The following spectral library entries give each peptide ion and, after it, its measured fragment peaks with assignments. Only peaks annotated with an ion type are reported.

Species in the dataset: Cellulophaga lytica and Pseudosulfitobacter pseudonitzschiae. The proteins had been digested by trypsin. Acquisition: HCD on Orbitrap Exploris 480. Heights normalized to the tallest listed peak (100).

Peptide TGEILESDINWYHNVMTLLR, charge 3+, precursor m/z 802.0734
102.055; I=11 E immonium
131.082; I=6 a2
136.077; I=5 Y immonium
159.077; I=30 b2
175.119; I=7 y1
187.072; I=7 GE internal
215.139; I=9 TL internal
243.134; I=13 EI internal
260.124; I=6 a3
270.109; I=7 b3-H2O
288.119; I=100 b3
300.156; I=8 GEI internal
373.208; I=15 a4
383.192; I=6 b4-H2O
401.203; I=34 b4
445.194; I=7 LESD internal
492.276; I=6 y8(2+)
514.288; I=6 b5
633.376; I=11 y5
723.868; I=19 y11(2+)
732.440; I=8 y6
780.414; I=20 y12(2+)
837.928; I=11 y13(2+)
838.425; I=12 y13(2+) 13C
846.489; I=24 y7
872.936; I=5 y14-NH3(2+)
881.443; I=42 y14(2+)
936.963; I=15 y15-H2O(2+)
937.456; I=20 y15-NH3(2+)
945.963; I=55 y15(2+)
983.547; I=44 y8
993.505; I=7 y16-H2O(2+)
994.000; I=11 y16-NH3(2+)
1002.505; I=61 y16(2+)
1146.610; I=33 y9
1332.692; I=16 y10
1446.738; I=9 y11
Probability: 0.99

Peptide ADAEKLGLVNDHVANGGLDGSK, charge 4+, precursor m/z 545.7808
110.071; I=31 H immonium
129.102; I=100 y1-H2O
147.113; I=31 y1
159.076; I=45 a2
187.072; I=51 b2
291.166; I=43 y3
406.195; I=31 y4
527.767; I=19 y11(2+)
598.655; I=20 y18(3+)
633.317; I=25 y7
642.301; I=31 y13(2+)
665.351; I=35 y20(3+)
691.838; I=32 y14(2+)
703.700; I=34 y21(3+)
747.363; I=24 y8
748.375; I=18 y15(2+)
768.379; I=15 y16-NH3(2+)
776.891; I=64 y16(2+)
818.401; I=73 y9
833.433; I=51 y17(2+)
897.486; I=15 y18(2+)
917.472; I=25 y10
Probability: 0.99